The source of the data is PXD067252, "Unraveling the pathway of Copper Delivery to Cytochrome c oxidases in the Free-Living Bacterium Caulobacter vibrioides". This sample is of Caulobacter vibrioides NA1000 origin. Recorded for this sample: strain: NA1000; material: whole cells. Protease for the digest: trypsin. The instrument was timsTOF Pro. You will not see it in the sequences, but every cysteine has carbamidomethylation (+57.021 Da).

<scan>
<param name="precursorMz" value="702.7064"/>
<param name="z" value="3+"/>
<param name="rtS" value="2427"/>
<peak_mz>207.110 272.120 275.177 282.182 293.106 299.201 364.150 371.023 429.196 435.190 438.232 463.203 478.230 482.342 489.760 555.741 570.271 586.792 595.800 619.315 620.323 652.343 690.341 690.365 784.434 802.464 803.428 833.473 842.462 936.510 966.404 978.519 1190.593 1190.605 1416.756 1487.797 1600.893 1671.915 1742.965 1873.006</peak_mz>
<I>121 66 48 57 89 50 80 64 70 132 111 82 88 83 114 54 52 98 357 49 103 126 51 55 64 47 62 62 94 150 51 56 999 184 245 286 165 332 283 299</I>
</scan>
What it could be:
1. AYEAALALLPDHGPVAGDLGR [99%]
Modified residues: none
Precursor error: +3.2 ppm
Matched intensity: 68%
Cleavages seen: 10 of 20
Protein match: Protein FlbA (flbA, P21296)
Protein positions: 113-133
Organism: Caulobacter vibrioides
Measured neutral mass: 2105.097 Da
Interpreted peaks: 207.110 -> a2, 364.150 -> b3, 435.190 -> b4, 489.760 -> y10++, 586.792 -> y12-H2O++, 595.800 -> y12++, 619.315 -> b6, 652.343 -> y13++, 690.341 -> b7, 784.434 -> y8, 803.428 -> b8, 936.510 -> y19++, 978.519 -> y10, 1190.593 -> y12, 1416.756 -> y14, 1487.797 -> y15, 1600.893 -> y16, 1671.915 -> y17, 1742.965 -> y18